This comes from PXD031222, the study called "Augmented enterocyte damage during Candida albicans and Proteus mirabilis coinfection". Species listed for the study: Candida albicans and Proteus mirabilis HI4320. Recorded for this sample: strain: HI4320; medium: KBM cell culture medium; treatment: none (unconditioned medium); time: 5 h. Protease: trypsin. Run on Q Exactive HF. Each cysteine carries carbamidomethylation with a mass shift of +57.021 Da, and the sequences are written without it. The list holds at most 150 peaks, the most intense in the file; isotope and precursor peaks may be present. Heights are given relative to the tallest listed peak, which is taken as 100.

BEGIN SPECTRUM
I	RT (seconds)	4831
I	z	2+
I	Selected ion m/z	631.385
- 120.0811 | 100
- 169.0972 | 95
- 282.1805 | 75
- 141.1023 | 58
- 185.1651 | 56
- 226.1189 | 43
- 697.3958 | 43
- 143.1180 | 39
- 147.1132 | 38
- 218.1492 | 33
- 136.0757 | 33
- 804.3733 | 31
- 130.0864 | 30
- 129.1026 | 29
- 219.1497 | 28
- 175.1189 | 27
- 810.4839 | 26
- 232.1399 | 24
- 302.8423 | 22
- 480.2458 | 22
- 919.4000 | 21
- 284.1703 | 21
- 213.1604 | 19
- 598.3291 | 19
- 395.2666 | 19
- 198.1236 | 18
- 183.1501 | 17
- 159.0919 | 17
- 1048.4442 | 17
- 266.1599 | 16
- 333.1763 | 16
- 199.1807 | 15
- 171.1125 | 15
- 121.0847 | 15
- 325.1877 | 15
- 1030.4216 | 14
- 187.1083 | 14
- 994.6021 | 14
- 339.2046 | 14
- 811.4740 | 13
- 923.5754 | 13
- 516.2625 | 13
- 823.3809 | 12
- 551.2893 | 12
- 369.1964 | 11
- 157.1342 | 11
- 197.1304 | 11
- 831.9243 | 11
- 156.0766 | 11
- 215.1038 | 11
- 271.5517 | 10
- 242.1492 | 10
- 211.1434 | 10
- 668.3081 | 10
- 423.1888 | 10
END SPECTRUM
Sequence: GIPALIVSNLHK
Confidence: near certain, 99%
PTMs: none
Theoretical neutral mass: 1260.7554 Da
Share of listed intensity explained: 30%
Bond coverage: 8 of 11
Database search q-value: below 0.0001
Protein match: Lipopolysaccharide core biosynthesis glycosyl transferase (wabH, B4F126)
Position in protein: 90-101
Protein's organism: Proteus mirabilis
Neutral mass: 1260.755 Da
Order not shown by the fragments: G1-I2, S8-L10
Marked peaks: y(1)-18 129.1026 | y(1)-17 130.0864 | a(2) 143.1180 | y(1) 147.1132 | b(2) 171.1125 | y(2)-18 266.1599 | IPA internal 282.1805 | y(2) 284.1703 | b(4) 339.2046 | IPAL internal 395.2666 | y(5) 598.3291 | y(6) 697.3958 | y(7) 810.4839 | y(8) 923.5754 | y(9) 994.6021